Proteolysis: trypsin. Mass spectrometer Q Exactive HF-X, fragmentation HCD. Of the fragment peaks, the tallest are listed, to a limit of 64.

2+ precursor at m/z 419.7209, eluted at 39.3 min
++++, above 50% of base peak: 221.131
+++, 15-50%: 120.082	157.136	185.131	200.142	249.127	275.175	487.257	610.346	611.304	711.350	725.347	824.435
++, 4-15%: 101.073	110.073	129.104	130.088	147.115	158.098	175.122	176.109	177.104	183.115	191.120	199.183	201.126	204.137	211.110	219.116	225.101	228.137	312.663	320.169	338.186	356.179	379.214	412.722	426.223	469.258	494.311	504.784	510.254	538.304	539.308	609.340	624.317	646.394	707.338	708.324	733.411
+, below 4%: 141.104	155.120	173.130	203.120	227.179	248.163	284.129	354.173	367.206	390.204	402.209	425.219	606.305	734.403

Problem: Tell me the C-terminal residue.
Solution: Arginine, i.e. R.

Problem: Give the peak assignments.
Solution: y1 175.122, y3 379.214, y4 510.254, y5 611.304, y6 725.347, b2 228.137, y6-H2O 707.338, y6-NH3 708.324, y6-H2O 2+ 354.173, b2-NH3 211.110, a2 200.142, F immonium 120.082

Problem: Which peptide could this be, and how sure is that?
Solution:
- INTMFGR, probability 99%
Probably co-isolated: TFAIISHPDAGK/3 at m/z 419.56, with y1 147.115, y2 204.137, b2 249.127, y3 275.175, y4 390.204, y5 487.257, y6 624.317, y7 711.350, y8 824.435